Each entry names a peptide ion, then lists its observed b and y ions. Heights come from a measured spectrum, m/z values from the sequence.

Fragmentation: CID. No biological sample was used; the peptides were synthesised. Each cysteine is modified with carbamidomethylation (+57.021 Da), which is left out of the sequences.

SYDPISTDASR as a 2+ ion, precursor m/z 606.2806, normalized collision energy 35
BEGIN PEAKS
175.119 | 0.010 (y1)
262.151 | 0.010 (y2)
333.188 | 0.020 (y3)
366.130 | 0.070 (b3)
423.719 | 0.550 (y8^2)
448.215 | 0.040 (y4)
463.182 | 0.040 (b4)
549.263 | 0.090 (y5)
576.266 | 0.110 (b5)
636.295 | 0.210 (y6)
663.298 | 0.030 (b6)
749.379 | 0.050 (y7)
764.346 | 0.020 (b7)
846.432 | 1.000 (y8)
950.410 | 0.010 (b9)
1037.442 | 0.030 (b10)
END PEAKS

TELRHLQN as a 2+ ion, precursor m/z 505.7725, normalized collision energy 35
BEGIN PEAKS
231.098 | 0.070 (b2)
250.645 | 0.010 (b4^2)
261.119 | 0.060 (y2)
344.182 | 0.020 (b3)
374.203 | 0.030 (y3)
375.716 | 0.080 (b6^2)
390.727 | 0.210 (y6^2)
439.746 | 1.000 (b7^2)
455.249 | 0.020 (y7^2)
500.283 | 0.040 (b4)
637.342 | 0.110 (b5)
667.363 | 0.050 (y5)
750.426 | 0.250 (b6)
780.448 | 0.110 (y6)
878.484 | 0.030 (b7)
END PEAKS

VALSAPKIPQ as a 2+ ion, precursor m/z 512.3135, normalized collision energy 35
BEGIN PEAKS
171.113 | 0.050 (b2)
244.129 | 0.420 (y2)
284.197 | 0.060 (b3)
327.203 | 0.020 (y6^2)
357.213 | 0.010 (y3)
371.229 | 0.060 (b4)
427.261 | 0.320 (y8^2)
439.279 | 0.040 (b9^2)
442.266 | 0.450 (b5)
462.779 | 0.020 (y9^2)
582.361 | 1.000 (y5)
653.398 | 0.180 (y6)
740.430 | 0.300 (y7)
780.498 | 0.660 (b8)
853.514 | 0.110 (y8)
END PEAKS

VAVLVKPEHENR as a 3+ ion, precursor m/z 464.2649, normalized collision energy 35
BEGIN PEAKS
171.113 | 0.080 (b2)
270.181 | 0.060 (b3)
278.135 | 0.020 (y4^2)
289.162 | 0.010 (y2)
383.265 | 0.030 (b4)
391.183 | 0.020 (y6^2)
418.204 | 0.010 (y3)
455.230 | 0.110 (y7^2)
504.765 | 0.180 (y8^2)
551.816 | 0.010 (b10^2)
561.307 | 0.290 (y9^2)
610.841 | 1.000 (y10^2)
646.359 | 0.120 (y11^2)
781.359 | 0.060 (y6)
END PEAKS

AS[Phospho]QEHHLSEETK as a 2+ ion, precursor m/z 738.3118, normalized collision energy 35
BEGIN PEAKS
248.160 | 0.220 (y2)
353.685 | 0.010 (y6^2)
367.101 | 0.010 (b3)
377.203 | 0.090 (y3)
385.635 | 0.020 (b6^2)
422.214 | 0.030 (y7^2)
442.177 | 0.040 (b7^2)
490.743 | 0.120 (y8^2)
496.144 | 0.080 (b4)
506.246 | 0.120 (y4)
555.265 | 0.080 (y9^2)
593.278 | 0.230 (y5)
614.735 | 0.580 (b10^2)
619.294 | 0.200 (y10^2)
633.203 | 0.270 (b5)
665.259 | 0.490 (b11^2)
702.793 | 0.300 (y11^2)
706.362 | 1.000 (y6)
770.262 | 0.040 (b6)
843.421 | 0.200 (y7)
883.346 | 0.070 (b7)
970.378 | 0.010 (b8)
980.480 | 0.100 (y8)
1099.420 | 0.090 (b9)
1228.463 | 0.160 (b10)
1329.511 | 0.040 (b11)
END PEAKS

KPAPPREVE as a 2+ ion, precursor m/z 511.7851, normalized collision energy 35
BEGIN PEAKS
226.155 | 0.170 (b2)
297.192 | 0.090 (b3)
363.693 | 0.820 (y6^2)
376.171 | 0.010 (y3)
388.724 | 0.040 (b7^2)
399.211 | 0.030 (y7^2)
438.259 | 0.180 (b8^2)
447.738 | 1.000 (y8^2)
629.325 | 0.090 (y5)
647.399 | 0.010 (b6)
726.378 | 0.990 (y6)
797.415 | 0.470 (y7)
875.510 | 0.010 (b8)
894.468 | 0.690 (y8)
END PEAKS

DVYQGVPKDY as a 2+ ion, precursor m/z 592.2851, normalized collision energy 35
BEGIN PEAKS
182.081 | 0.020 (y1)
215.103 | 0.030 (b2)
297.108 | 0.040 (y2)
378.166 | 0.050 (b3)
425.203 | 0.030 (y3)
485.237 | 0.180 (y8^2)
501.748 | 0.040 (b9^2)
506.225 | 0.060 (b4)
522.256 | 1.000 (y4)
534.772 | 0.030 (y9^2)
563.246 | 0.060 (b5)
621.324 | 0.050 (y5)
662.314 | 0.650 (b6)
678.346 | 0.240 (y6)
759.367 | 0.020 (b7)
806.404 | 0.070 (y7)
887.462 | 0.020 (b8)
969.468 | 0.090 (y8)
1002.489 | 0.070 (b9)
END PEAKS

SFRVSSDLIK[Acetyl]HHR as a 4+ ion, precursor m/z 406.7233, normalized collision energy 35
BEGIN PEAKS
156.593 | 0.010 (y2^2)
175.119 | 0.040 (y1)
196.108 | 0.020 (b3^2)
207.119 | 0.230 (y4^3)
225.122 | 0.010 (y3^2)
235.108 | 0.060 (b2)
245.642 | 0.040 (b4^2)
282.508 | 0.060 (y6^3)
289.158 | 0.110 (b5^2)
310.175 | 0.090 (y4^2)
312.178 | 0.040 (y2)
320.851 | 0.050 (y7^3)
332.674 | 0.030 (b6^2)
349.861 | 0.120 (y8^3)
366.717 | 0.270 (y5^2)
378.872 | 0.070 (y9^3)
390.188 | 0.080 (b7^2)
391.209 | 0.070 (b3)
392.552 | 0.030 (b10^3)
423.259 | 0.360 (y6^2)
438.238 | 0.020 (b11^3)
446.730 | 0.030 (b8^2)
449.237 | 0.040 (y3)
463.928 | 1.000 (y11^3)
480.772 | 0.300 (y7^2)
483.925 | 0.040 (b12^3)
490.277 | 0.070 (b4)
503.272 | 0.010 (b9^2)
512.951 | 0.450 (y12^3)
524.288 | 0.600 (y8^2)
567.804 | 0.220 (y9^2)
577.309 | 0.060 (b5)
617.339 | 0.010 (y10^2)
619.342 | 0.020 (y4)
664.341 | 0.020 (b6)
779.368 | 0.040 (b7)
END PEAKS